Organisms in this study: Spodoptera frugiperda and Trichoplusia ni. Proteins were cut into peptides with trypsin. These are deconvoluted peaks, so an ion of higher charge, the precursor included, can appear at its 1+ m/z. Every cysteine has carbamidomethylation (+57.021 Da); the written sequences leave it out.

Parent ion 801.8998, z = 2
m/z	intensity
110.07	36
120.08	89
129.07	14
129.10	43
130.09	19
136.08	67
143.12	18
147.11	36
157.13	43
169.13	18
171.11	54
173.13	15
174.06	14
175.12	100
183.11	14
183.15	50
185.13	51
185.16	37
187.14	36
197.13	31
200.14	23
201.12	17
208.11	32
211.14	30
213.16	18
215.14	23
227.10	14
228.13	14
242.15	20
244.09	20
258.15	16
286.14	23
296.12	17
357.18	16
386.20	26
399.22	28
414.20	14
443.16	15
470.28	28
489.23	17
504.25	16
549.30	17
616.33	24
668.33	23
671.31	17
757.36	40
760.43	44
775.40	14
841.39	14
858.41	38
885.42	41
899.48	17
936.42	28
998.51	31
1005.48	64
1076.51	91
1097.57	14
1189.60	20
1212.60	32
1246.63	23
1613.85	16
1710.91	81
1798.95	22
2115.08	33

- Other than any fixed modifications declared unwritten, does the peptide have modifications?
  Yes, the peptide has oxidation to kynurenine on W9.

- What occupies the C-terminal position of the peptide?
  Arginine, R.

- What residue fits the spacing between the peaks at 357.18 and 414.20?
  The step is 57.02; glycine (G) has residue mass 57.02 and matches it.

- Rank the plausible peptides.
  {"IGADGLAFW(kyn)YTTQR": "good, 90%"}

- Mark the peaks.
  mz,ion
120.08,Imm-F
136.08,Imm-Y
143.12,a2
171.11,b2
175.12,y1
242.15,b3
244.09,int. GAD
286.14,int. DGL
357.18,b4
386.20,a5
414.20,b5
668.33,y5
841.39,y6-NH3
858.41,y6
1005.48,y7
1076.51,y8
1189.60,y9
1246.63,y10

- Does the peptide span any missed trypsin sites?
  Missed cleavages: none.